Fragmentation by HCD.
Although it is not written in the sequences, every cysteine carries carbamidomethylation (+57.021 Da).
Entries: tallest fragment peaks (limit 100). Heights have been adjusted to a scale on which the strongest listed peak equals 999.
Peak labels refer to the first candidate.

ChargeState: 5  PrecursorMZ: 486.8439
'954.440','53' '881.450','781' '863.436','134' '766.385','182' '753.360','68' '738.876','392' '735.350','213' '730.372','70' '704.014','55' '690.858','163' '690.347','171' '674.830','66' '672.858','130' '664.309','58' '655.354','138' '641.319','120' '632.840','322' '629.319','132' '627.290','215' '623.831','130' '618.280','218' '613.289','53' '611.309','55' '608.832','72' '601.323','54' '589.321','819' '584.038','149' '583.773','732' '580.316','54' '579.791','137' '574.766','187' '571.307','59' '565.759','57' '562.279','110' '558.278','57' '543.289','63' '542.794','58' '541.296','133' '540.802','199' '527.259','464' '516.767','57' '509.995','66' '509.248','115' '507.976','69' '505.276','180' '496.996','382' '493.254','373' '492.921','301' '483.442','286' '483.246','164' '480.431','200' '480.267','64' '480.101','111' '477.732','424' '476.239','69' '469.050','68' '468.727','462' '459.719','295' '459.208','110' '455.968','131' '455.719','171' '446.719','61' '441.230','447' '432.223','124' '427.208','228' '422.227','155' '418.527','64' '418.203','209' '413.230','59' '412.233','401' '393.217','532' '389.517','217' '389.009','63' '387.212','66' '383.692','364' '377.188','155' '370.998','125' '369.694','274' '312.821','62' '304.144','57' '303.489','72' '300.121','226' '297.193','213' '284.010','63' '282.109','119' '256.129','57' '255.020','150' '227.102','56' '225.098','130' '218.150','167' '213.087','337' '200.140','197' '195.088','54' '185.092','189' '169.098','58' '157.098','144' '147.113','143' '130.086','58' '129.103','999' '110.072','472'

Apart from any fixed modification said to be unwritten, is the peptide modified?
Yes, modified as follows: deamidation on N19.

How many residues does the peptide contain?
A total of 23 residues.

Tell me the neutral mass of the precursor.
Taking the proton mass 1.00728 off the m/z and then multiplying by 5 gives 2429.183 Da.

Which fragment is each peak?
147.113 [y1 +K], 218.150 [y2 +A], 412.233 [y4 +GH], 527.259 [y5 +N[Deamidated]], 655.354 [y6 +K], 881.450 [y8 +PE], 441.230 [y8^2], 505.276 [y9^2 +K], 589.321 [y11^2 +PA], 393.217 [y11^3], 632.840 [y12^2 +S], 422.227 [y12^3], 690.347 [y13^2 +D], 738.876 [y14^2 +P], 492.921 [y14^3], 185.092 [b2 +PS], 459.208 [b4 +HH], 629.319 [b6 +GL], 383.692 [b7^2 +H], 256.129 [b7^3], 427.208 [b8^2 +S], 477.732 [b9^2 +T], 583.773 [b11^2 +PD], 389.517 [b11^3], 627.290 [b12^2 +S], 418.527 [b12^3], 129.103 [y1-18], 130.086 [y1-17], 200.140 [y2-18], 863.436 [y8-18], 432.223 [y8-18^2], 580.316 [y11-18^2], 623.831 [y12-18^2], 730.372 [y14-17^2], 304.144 [b3-18], 611.309 [b6-18], 418.203 [b8-18^2], 468.727 [b9-18^2], 574.766 [b11-18^2], 618.280 [b12-18^2], 157.098 [a2], 601.323 [a6], 483.246 [prec-18^5], 483.442 [prec-17^5], 169.098 [internal-PA], 195.088 [internal-HG], 213.087 [internal-PD], 225.098 [internal-SH], 227.102 [internal-PE], 282.109 [internal-PDS-18], 297.193 [internal-PAK], 300.121 [internal-PDS], 664.309 [internal-PEKN[Deamidated]GH], 110.072 [immonium H], 493.254 [y14^3 iso1]

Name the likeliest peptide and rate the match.
PSHHGLHSTPDSPAKPEKN[Deamidated]GHAK (confident)

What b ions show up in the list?
b2, b4, b6, b7, b8, b9, b11 and b12.

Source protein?
D(2) dopamine receptor (DRD2, P14416), residues 310 to 332.

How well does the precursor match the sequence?
Error in ppm: -0.2 (calculated m/z 486.8440).

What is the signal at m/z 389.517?
m/z 389.517: b11^3, the first 11 residues (PSHHGLHSTPD), charge 3+.